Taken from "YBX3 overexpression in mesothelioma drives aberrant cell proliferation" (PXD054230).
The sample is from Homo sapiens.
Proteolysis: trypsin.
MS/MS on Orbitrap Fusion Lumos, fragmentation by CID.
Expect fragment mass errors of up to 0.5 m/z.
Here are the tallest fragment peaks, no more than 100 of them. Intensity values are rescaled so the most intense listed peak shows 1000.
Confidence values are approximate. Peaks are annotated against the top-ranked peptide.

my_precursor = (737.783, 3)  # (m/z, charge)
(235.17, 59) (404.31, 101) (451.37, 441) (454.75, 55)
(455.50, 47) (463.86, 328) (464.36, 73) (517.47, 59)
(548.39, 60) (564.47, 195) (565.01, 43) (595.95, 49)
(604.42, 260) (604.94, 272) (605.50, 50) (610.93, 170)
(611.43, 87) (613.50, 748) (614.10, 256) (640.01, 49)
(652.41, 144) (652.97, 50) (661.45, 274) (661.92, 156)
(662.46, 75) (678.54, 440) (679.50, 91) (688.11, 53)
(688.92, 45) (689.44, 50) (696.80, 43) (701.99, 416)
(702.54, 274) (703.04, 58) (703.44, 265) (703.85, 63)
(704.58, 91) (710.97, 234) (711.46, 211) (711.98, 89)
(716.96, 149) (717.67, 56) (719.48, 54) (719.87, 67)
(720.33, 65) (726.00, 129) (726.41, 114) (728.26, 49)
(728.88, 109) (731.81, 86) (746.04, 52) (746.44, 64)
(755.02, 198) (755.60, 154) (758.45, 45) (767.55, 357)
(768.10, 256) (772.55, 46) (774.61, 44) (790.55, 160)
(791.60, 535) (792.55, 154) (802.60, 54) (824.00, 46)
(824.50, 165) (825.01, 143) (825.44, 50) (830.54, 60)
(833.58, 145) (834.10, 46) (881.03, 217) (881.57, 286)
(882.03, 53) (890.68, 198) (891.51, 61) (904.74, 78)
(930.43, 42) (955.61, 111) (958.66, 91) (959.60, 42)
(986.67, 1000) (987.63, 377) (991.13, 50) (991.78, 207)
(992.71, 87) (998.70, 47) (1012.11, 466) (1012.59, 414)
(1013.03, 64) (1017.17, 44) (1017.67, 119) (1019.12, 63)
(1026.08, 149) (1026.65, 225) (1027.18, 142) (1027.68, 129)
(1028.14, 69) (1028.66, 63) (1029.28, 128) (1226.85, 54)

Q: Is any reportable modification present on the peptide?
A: Yes, namely a TMTpro tag on the N-terminus and a TMTpro tag on K15.

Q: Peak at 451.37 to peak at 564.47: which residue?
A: The gap comes to 113.10. The residue that fits is leucine or isoleucine (L/I), residue mass 113.08.

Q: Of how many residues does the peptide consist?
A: Length: 15 residues.

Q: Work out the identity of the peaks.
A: [(451.37, "y1"), (564.47, "y2"), (678.54, "y3"), (791.60, "y4"), (890.68, "y5"), (991.78, "y6"), (565.01, "y7++"), (613.50, "y8++"), (755.02, "y11++"), (904.74, "y14++"), (404.31, "b1"), (517.47, "b2"), (790.55, "b5"), (986.67, "b7"), (610.93, "b9++"), (710.97, "b11++"), (767.55, "b12++"), (824.50, "b13++"), (881.03, "b14++"), (774.61, "y4-NH3"), (604.42, "y8-H2O++"), (772.55, "b5-H2O"), (652.41, "b10-H2O++"), (701.99, "b11-H2O++"), (661.45, "b10++ or y3-NH3"), (731.81, "precursor-H2O+++"), (679.50, "y3 iso1"), (792.55, "y4 iso1"), (891.51, "y5 iso1"), (987.63, "b7 iso1"), (992.71, "y6 iso1")]

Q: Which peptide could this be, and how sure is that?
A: (+304.21)-VLGESPVPHTVLNLK(+304.21)
Reliability: high, 99%

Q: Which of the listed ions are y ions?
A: y1, y2, y3, y4, y5, y6, y7, y8, y11 and y14.

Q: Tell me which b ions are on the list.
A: b1, b2, b5, b7, b9, b11, b12, b13 and b14.

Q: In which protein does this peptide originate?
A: Isoform 6 of Agrin (AGRN, O00468-6), residues 1746 to 1760.

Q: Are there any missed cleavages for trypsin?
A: Missed cleavages: none.